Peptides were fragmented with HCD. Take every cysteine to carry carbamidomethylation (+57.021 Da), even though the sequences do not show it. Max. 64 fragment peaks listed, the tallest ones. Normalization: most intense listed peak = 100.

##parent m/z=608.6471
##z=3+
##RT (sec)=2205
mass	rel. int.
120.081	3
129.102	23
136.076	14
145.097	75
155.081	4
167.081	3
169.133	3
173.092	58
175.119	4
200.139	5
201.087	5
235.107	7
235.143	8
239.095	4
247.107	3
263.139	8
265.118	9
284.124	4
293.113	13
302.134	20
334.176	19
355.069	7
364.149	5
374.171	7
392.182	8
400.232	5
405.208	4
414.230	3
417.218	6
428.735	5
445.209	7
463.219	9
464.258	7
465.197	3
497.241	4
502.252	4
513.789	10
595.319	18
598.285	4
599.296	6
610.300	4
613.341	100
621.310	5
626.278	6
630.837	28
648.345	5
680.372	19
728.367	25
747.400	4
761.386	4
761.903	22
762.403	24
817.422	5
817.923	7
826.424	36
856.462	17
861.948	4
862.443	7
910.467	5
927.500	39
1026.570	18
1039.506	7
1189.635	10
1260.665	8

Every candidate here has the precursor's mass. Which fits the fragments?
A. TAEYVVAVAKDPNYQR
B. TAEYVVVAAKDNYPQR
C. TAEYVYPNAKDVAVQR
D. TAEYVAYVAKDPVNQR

The answer is TAEYVAYVAKDPVNQR, option D.

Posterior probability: 99%
Fragment annotation: 136.076 (Imm-Y); 145.097 (a2); 155.081 (b2-H2O); 173.092 (b2); 175.119 (y1); 200.139 (AK internal); 201.087 (AE internal); 235.107 (AY internal); 235.143 (YV-CO internal); 263.139 (YV internal); 265.118 (EY-CO internal); 284.124 (b3-H2O); 293.113 (EY internal); 302.134 (b3); 334.176 (YVA internal); 364.149 (AEY internal); 374.171 (EYV-H2O internal); 392.182 (EYV internal); 417.218 (y3); 428.735 (y7++); 463.219 (AEYV internal); 464.258 (y8++); 465.197 (b4); 497.241 (YVAY internal); 513.789 (y9++); 595.319 (y10++); 613.341 (y5); 630.837 (y11++); 680.372 (y12++); 728.367 (y6); 761.386 (b14++); 761.903 (y13++); 762.403 (y13++ M+1); 817.422 (y14-H2O++); 817.923 (y14-H2O++ M+1); 826.424 (y14++); 856.462 (y7); 861.948 (y15++); 862.443 (y15++ M+1); 910.467 (y8-NH3); 927.500 (y8); 1026.570 (y9); 1189.635 (y10); 1260.665 (y11)